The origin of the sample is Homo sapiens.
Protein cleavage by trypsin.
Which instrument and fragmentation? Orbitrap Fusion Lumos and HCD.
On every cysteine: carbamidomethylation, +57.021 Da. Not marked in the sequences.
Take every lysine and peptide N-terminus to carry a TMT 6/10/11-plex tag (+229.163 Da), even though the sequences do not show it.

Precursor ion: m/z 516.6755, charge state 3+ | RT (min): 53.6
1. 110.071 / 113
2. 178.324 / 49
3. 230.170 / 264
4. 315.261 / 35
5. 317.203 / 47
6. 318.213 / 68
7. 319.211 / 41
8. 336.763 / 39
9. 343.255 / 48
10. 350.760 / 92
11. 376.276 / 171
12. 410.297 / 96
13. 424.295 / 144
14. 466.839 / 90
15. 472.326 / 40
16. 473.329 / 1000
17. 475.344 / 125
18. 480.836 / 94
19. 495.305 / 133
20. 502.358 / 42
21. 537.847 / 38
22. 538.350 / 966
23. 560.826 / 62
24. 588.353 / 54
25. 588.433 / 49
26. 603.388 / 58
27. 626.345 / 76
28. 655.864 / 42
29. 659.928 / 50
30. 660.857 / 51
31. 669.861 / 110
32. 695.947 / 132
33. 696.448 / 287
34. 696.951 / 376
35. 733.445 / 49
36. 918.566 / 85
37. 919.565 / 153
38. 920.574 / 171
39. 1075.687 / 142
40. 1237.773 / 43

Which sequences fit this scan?
LKFIDPK, 99%

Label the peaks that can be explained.
473.329 y2, 538.350 b5++, 230.170 intact tag, 376.276 y1, 424.295 b3++, 1075.687 b5, 480.836 b4++, 350.760 b2++, 603.388 y6++, 588.353 y3, 733.445 internal KFID, 343.255 b1, 472.326 b4-NH3++, 315.261 a1

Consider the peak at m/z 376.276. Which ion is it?
The peak at m/z 376.276 belongs to y1, i.e. the last residue (K), charge 1+.

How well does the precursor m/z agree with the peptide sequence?
The error is -0.6 ppm relative to the theoretical m/z of 516.6758.

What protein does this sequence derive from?
ATP-dependent RNA helicase DDX19A (DDX19A, Q9NUU7), residues 227 to 233 (shared; other genes: 1).